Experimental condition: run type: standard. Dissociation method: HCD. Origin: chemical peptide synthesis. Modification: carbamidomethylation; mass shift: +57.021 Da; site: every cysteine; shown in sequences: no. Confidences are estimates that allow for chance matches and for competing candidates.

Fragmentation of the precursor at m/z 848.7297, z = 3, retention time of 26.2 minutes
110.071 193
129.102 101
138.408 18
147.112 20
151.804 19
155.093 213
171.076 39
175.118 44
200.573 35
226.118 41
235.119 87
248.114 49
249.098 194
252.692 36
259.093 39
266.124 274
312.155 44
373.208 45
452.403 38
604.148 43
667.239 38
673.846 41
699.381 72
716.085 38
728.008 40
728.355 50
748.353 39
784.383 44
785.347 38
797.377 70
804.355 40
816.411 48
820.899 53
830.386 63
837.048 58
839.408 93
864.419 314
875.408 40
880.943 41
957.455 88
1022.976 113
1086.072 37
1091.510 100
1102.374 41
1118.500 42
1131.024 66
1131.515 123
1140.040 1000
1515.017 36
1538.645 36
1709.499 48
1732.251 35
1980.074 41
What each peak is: imm(H) 110.071, y1 175.118, QP internal 226.118, PH internal 235.119, b2-H2O 248.114, b2-NH3 249.098, b2 266.124, y6 699.381, y19^3 728.008, y14^2 820.899, y15^2 864.419, y17^2 957.455, y18^2 1022.976, y19^2 1091.510, y20-H2O^2 1131.024, y20-NH3^2 1131.515, y20^2 1140.040
Suggested sequence: HQPHMADSWPRSSAQEAPELNR, 90%
Modifications: none | Elemental formula: C107H162N36O35S | Calculated monoisotopic mass: 2543.1724 Da | Precursor error: -2.0 ppm | Share of listed intensity explained: 62% | Cleavages seen: 8 of 21 | Observed mass: 2543.167 Da | Order taken from the database: H1-Q2, A6-D7, W9-E16, A17-N21